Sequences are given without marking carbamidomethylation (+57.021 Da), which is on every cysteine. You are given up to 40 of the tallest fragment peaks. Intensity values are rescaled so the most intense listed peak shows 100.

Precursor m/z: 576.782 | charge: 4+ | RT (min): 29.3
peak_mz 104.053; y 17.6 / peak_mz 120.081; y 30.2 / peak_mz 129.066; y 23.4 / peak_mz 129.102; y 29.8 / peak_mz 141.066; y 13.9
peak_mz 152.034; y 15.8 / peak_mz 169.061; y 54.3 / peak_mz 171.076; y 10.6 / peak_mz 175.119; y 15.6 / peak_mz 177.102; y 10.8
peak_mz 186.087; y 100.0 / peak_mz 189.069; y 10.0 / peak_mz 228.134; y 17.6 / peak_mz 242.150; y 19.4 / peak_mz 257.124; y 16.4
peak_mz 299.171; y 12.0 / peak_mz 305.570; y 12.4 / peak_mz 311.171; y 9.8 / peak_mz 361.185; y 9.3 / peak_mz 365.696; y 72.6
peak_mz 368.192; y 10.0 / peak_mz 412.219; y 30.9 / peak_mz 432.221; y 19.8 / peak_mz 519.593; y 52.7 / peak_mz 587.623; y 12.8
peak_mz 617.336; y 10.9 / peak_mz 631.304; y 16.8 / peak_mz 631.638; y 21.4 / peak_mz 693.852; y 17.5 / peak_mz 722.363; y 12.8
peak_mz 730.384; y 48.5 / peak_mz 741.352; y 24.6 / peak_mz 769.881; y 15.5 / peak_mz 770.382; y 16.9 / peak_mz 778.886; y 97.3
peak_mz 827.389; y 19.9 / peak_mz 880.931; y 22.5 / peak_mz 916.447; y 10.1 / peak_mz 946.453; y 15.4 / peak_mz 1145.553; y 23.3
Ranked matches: {"GQAGVMGFP[+15.9949]GP[+15.9949]KGTAGEP[+15.9949]GKAGER": "more likely than not, 75%"}
Precursor neutral mass: 2303.099 Da
Identified fragments:
peak_mz 104.053; y 17.6; assignment immonium M / peak_mz 120.081; y 30.2; assignment immonium F / peak_mz 129.066; y 23.4; assignment int AG / peak_mz 129.102; y 29.8; assignment ? / peak_mz 141.066; y 13.9; assignment ?
peak_mz 152.034; y 15.8; assignment ? / peak_mz 169.061; y 54.3; assignment b2-NH3 / peak_mz 171.076; y 10.6; assignment int P[+15.9949]G / peak_mz 175.119; y 15.6; assignment y1 / peak_mz 177.102; y 10.8; assignment ?
peak_mz 186.087; y 100.0; assignment b2 / peak_mz 189.069; y 10.0; assignment int MG / peak_mz 228.134; y 17.6; assignment int AGV / peak_mz 242.150; y 19.4; assignment int P[+15.9949]K / peak_mz 257.124; y 16.4; assignment b3
peak_mz 299.171; y 12.0; assignment int GP[+15.9949]K / peak_mz 305.570; y 12.4; assignment ? / peak_mz 311.171; y 9.8; assignment ? / peak_mz 361.185; y 9.3; assignment y3 / peak_mz 365.696; y 72.6; assignment y7^2
peak_mz 368.192; y 10.0; assignment ? / peak_mz 412.219; y 30.9; assignment int P[+15.9949]GP[+15.9949]K / peak_mz 432.221; y 19.8; assignment y4 / peak_mz 519.593; y 52.7; assignment y16^3 / peak_mz 587.623; y 12.8; assignment y18^3
peak_mz 617.336; y 10.9; assignment y6 / peak_mz 631.304; y 16.8; assignment y19^3 / peak_mz 631.638; y 21.4; assignment y19^3 M+1 / peak_mz 693.852; y 17.5; assignment y14^2 / peak_mz 722.363; y 12.8; assignment y15^2
peak_mz 730.384; y 48.5; assignment y7 / peak_mz 741.352; y 24.6; assignment ? / peak_mz 769.881; y 15.5; assignment y16-H2O^2 / peak_mz 770.382; y 16.9; assignment y16-H2O^2 M+1 / peak_mz 778.886; y 97.3; assignment y16^2
peak_mz 827.389; y 19.9; assignment ? / peak_mz 880.931; y 22.5; assignment y18^2 / peak_mz 916.447; y 10.1; assignment y9 / peak_mz 946.453; y 15.4; assignment y19^2 / peak_mz 1145.553; y 23.3; assignment y12

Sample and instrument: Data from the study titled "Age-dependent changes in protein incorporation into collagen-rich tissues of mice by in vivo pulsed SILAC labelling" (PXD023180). organism=Mus musculus. Proteins were digested with trypsin. Acquired with HCD fragmentation.